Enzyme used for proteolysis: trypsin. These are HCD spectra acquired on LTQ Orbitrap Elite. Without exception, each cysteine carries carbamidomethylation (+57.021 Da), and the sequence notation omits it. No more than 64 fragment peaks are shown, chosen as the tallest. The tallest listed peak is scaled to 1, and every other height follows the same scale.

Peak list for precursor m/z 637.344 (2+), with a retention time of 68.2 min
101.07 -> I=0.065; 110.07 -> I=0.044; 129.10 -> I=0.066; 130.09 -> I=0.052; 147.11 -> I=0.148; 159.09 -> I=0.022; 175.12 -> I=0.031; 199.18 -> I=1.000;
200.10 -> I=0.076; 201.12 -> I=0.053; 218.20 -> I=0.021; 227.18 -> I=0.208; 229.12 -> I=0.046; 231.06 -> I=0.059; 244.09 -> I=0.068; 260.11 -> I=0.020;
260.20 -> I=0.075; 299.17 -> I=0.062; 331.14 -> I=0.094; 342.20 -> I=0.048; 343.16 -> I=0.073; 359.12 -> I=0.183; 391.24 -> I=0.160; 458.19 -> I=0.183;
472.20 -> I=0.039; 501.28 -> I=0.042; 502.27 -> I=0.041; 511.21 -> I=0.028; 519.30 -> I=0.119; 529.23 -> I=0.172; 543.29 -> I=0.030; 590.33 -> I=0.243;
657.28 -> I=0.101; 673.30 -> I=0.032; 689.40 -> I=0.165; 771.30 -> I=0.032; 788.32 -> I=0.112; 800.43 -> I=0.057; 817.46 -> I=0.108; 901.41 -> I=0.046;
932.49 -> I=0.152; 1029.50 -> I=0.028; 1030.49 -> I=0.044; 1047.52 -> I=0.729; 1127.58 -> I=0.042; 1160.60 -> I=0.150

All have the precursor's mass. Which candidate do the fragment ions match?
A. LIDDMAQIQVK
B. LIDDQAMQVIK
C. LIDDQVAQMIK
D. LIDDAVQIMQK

LIDDQVAQMIK, labeled C. Number of matched b and y ions: 8 for A, 10 for B, 13 for C and 9 for D.

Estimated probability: 0.99
Peak annotations: 199.18 a(2), 1047.52 y(9), 590.33 y(5), 227.18 b(2), 458.19 internal DDQV, 359.12 internal DDQ, 689.40 y(6), 391.24 y(3), 932.49 y(8), 1160.60 y(10), 147.11 y(1), 519.30 y(4), 817.46 y(7), 331.14 internal AQM, 200.10 internal AQ, 260.20 y(2), 343.16 internal DQV, 244.09 internal DQ, 129.10 y(1)-H2O, 101.07 immonium Q, 299.17 internal QVA, 231.06 internal DD, 800.43 y(7)-NH3, 201.12 internal ID-CO, 130.09 y(1)-NH3, 342.20 b(3), 229.12 internal ID, 1030.49 y(9)-NH3, 501.28 y(4)-H2O, 1127.58 b(10), 502.27 y(4)-NH3, 472.20 internal IDDQ, 1029.50 y(9)-H2O, 260.11 internal QM